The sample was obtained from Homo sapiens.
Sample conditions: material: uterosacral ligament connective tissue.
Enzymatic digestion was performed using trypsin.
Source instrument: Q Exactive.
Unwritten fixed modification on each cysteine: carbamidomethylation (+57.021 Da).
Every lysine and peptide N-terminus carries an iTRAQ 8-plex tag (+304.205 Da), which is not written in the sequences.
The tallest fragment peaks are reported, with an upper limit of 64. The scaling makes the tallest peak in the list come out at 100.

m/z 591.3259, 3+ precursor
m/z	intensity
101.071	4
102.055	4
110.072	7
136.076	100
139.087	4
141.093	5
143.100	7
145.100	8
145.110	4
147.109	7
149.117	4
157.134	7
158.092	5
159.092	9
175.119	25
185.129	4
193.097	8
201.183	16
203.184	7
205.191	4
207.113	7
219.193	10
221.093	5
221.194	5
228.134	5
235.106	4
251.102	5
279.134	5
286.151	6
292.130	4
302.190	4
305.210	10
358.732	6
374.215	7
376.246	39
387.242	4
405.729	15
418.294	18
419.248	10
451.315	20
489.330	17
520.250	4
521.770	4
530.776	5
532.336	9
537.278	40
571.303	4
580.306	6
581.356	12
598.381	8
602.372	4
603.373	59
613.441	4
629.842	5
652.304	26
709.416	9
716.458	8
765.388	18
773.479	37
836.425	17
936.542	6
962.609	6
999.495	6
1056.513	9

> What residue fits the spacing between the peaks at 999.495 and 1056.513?
Taking the difference yields 57.018, in agreement with glycine (G), residue mass 57.021.

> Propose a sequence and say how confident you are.
#1 ALNLGYALDYAQR - secure

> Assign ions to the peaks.
101.071 [immonium Q] | 136.076 [immonium Y] | 157.134 [int AL-CO] | 158.092 [y1-NH3] | 175.119 [y1] | 185.129 [int AL] | 193.097 [int GY-CO] | 207.113 [int YA-CO] | 221.093 [int GY] | 228.134 [int LN] | 235.106 [int YA] | 286.151 [y2-NH3] | 292.130 [int GYA] | 305.210 [intact tag] | 374.215 [y3] | 376.246 [b1] | 489.330 [b2] | 520.250 [y4-NH3] | 537.278 [y4] | 603.373 [b3] | 652.304 [y5] | 716.458 [b4] | 765.388 [y6] | 773.479 [b5] | 836.425 [y7] | 936.542 [b6] | 999.495 [y8] | 1056.513 [y9]

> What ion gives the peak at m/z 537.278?
m/z 537.278 corresponds to y4, i.e. the last 4 residues (YAQR), charge 1+.